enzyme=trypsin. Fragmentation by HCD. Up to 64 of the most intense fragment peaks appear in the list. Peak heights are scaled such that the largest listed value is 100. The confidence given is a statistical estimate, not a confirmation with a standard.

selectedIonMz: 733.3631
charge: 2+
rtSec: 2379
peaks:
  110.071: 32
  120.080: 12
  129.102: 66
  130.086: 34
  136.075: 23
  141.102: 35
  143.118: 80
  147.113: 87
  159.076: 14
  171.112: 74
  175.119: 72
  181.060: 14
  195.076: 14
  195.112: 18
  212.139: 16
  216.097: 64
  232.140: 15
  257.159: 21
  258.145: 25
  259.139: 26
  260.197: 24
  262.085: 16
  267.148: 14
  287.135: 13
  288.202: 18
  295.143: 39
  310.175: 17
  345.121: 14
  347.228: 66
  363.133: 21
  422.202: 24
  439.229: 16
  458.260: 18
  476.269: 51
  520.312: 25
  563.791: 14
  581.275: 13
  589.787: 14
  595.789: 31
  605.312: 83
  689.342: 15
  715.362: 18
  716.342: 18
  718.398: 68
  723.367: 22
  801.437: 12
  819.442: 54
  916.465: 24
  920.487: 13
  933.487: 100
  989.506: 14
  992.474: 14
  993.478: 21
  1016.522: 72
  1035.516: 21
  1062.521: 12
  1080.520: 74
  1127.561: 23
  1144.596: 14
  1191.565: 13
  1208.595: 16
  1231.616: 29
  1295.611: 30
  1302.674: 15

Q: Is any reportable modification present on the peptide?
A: Yes, the peptide has oxidation on M5.

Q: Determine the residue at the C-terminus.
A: K, lysine.

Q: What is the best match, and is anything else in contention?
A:
#1 VASQM[+15.9949]NTLEESIK [0.99]

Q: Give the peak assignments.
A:
| m/z | ion |
|---|---|
| 129.102 | y1-H2O |
| 130.086 | y1-NH3 |
| 143.118 | a2 |
| 147.113 | y1 |
| 159.076 | int. AS |
| 171.112 | b2 |
| 216.097 | int. SQ |
| 258.145 | b3 |
| 260.197 | y2 |
| 262.085 | int. M[+15.9949]N |
| 287.135 | int. ASQ |
| 345.121 | int. SQM[+15.9949]-H2O |
| 347.228 | y3 |
| 363.133 | int. SQM[+15.9949] |
| 458.260 | y4-H2O |
| 476.269 | y4 |
| 595.789 | y10-H2O^2+ |
| 605.312 | y5 |
| 718.398 | y6 |
| 801.437 | y7-H2O |
| 819.442 | y7 |
| 916.465 | y8-NH3 |
| 933.487 | y8 |
| 1016.522 | y9-CH4SO |
| 1062.521 | y9-H2O |
| 1080.520 | y9 |
| 1231.616 | y11-CH4SO |
| 1295.611 | y11 |

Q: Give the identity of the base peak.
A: The peak at m/z 933.487 is the ion y8, which here means the last 8 residues (NTLEESIK), charge 1+.